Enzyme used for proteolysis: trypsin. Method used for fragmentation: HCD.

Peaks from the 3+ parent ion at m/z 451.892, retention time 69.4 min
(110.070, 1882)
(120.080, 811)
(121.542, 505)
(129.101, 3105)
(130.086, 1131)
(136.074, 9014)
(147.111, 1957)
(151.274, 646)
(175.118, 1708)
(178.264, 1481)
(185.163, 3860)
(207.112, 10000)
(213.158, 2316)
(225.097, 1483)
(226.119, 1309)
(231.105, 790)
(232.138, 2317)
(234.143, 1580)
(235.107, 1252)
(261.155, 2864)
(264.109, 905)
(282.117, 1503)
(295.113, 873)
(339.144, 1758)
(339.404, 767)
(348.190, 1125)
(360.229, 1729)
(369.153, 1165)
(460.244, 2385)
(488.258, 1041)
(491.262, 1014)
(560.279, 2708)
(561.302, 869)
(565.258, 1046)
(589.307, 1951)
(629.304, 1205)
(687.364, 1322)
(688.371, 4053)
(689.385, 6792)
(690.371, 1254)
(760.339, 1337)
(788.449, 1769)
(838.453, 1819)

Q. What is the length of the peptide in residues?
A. Number of residues: 12.

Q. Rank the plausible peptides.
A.
  AYSGHSFIMVNK: 99%

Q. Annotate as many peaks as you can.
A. imm. H 110.070, imm. F 120.080, y1-H2O 129.101, y1-NH3 130.086, imm. Y 136.074, y1 147.111, a2 207.112, internal HS 225.097, b2 235.107, y2 261.155, internal SGH-H2O 264.109, internal SGH 282.117, internal SFI 348.190, y3 360.229, internal SGHS 369.153, y8(2+) 488.258, y4 491.262, y10(2+) 560.279, y7 838.453

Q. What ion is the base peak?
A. The peak at m/z 207.112 belongs to a2, i.e. the first 2 residues (AY), charge 1+, minus CO.

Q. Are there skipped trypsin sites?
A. No site was missed.

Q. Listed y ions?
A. y1, y2, y3, y4, y7, y8 and y10.

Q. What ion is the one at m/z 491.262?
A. The peak at m/z 491.262 is the ion y4, which here means the last 4 residues (MVNK), charge 1+.